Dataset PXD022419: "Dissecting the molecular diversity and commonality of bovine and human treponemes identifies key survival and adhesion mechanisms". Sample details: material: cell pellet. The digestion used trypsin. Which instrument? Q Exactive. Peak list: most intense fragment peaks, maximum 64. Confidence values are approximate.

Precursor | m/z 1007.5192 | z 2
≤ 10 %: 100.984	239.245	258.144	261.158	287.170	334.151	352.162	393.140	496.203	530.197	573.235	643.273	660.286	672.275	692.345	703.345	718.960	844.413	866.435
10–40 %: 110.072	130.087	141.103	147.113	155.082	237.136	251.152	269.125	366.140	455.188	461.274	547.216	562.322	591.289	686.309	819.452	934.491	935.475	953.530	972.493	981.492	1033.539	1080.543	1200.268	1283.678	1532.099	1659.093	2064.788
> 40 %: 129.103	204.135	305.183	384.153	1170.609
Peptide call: APGNDYLLHVDKETGVTGK
Chance of being right: 99%
PTMs: none
Molecular formula: C88H140N24O30
Share of listed intensity explained: 77%
Cleavages seen: 11 of 18
Protein: 34 kDa membrane antigen (tpd, A0A0B7H054)
Neutral mass: 2013.024 Da
Order not fixed by the main ion series: A1-D5, Y6-L7, K12-E13, G15-V16
Marked peaks: 147.113 [y1] | 204.135 [y2] | 305.183 [y3] | 461.274 [y5] | 562.322 [y6] | 819.452 [y8] | 934.491 [y9] | 1033.539 [y10] | 1170.609 [y11] | 1283.678 [y12] | 455.188 [b5] | 844.413 [b8] | 981.492 [b9] | 1080.543 [b10] | 129.103 [y1-H2O] | 130.087 [y1-NH3] | 287.170 [y3-H2O] | 141.103 [a2] | 155.082 [internal PG] | 237.136 [internal HV] | 251.152 [internal LH] | 258.144 [internal KE] | 269.125 [internal PGN] | 352.162 [internal HVD] | 384.153 [internal PGND] | 393.140 [internal NDY] | 547.216 [internal PGNDY] | 110.072 [immonium H]